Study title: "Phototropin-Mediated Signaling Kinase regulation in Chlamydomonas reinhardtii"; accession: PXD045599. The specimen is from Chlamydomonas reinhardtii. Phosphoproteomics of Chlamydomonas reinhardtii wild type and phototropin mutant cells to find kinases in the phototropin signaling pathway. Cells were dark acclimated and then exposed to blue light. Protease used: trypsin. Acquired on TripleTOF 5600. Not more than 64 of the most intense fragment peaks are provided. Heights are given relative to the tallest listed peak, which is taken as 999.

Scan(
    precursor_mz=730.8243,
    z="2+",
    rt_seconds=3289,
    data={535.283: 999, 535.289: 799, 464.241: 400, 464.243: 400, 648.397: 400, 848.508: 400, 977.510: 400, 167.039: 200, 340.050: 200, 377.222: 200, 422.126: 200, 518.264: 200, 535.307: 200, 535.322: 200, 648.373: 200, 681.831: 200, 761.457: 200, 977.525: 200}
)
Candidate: GDSGS[Phospho]ESLIASTTR
Confidence: tentative, 60%
Other contenders: GDS[Phospho]GSESLIASTTR [speculative, 30%]
Too few site-determining ions to place the modification firmly.
Protein match: Inward rectifier potassium channel C-terminal domain-containing protein (CHLRE_13g591450v5, A0A2K3D141)
Residues: 20-33
Peak annotations under the best match: 377.222 (y3), 464.243 (y4), 535.283 (y5), 648.373 (y6), 761.457 (y7), 977.525 (y9), 518.264 (y5-NH3), 681.831 (p-H3PO4^2)